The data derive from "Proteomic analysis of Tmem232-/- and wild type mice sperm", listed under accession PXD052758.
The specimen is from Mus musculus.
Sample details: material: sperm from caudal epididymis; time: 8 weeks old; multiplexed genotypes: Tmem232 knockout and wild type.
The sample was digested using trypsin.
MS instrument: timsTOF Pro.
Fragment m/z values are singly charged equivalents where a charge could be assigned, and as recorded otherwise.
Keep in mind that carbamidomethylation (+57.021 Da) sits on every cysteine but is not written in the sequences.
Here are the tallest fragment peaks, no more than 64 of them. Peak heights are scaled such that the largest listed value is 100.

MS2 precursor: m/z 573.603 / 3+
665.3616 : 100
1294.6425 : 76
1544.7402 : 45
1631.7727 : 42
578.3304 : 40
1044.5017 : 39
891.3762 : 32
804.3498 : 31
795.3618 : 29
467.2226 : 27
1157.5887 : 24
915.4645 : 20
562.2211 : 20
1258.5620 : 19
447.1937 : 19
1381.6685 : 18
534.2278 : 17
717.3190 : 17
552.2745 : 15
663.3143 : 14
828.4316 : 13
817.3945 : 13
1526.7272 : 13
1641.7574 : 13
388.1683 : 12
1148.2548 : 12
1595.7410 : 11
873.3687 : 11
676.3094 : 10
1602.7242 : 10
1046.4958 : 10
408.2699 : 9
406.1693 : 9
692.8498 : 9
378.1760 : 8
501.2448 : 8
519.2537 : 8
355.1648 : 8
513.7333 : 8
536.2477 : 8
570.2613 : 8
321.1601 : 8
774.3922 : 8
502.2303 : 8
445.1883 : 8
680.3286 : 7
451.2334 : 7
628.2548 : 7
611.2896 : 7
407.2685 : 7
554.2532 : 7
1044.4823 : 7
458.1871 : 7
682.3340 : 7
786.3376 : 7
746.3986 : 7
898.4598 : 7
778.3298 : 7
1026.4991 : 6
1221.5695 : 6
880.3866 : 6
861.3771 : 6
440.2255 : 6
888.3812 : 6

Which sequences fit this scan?
SSYSHLESYSGNFLK
P(correct): 0.99

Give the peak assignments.
* 665.3616 = y6
* 1294.6425 = y11
* 1544.7402 = y13
* 1631.7727 = y14
* 578.3304 = y5
* 1044.5017 = y9
* 891.3762 = b8
* 804.3498 = b7
* 467.2226 = SHLE internal
* 1157.5887 = y10
* 915.4645 = y8
* 562.2211 = b5
* 1381.6685 = y12
* 534.2278 = a5
* 828.4316 = y7
* 1526.7272 = y13-18
* 873.3687 = b8-18
* 406.1693 = SGNF internal
* 501.2448 = YSHL internal
* 407.2685 = y3
* 682.3340 = y12-18^2+
* 786.3376 = b7-18
* 778.3298 = b14-17^2+
* 1026.4991 = y9-18

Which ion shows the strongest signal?
m/z 665.3616 is identified as y6, representing the last 6 residues (SGNFLK), charge 1+.

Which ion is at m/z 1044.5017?
m/z 1044.5017 is due to y9, that is, the last 9 residues (ESYSGNFLK), charge 1+.

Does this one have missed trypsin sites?
No missed sites.

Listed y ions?
y3, y5, y6, y7, y8, y9, y10, y11, y12, y13 and y14.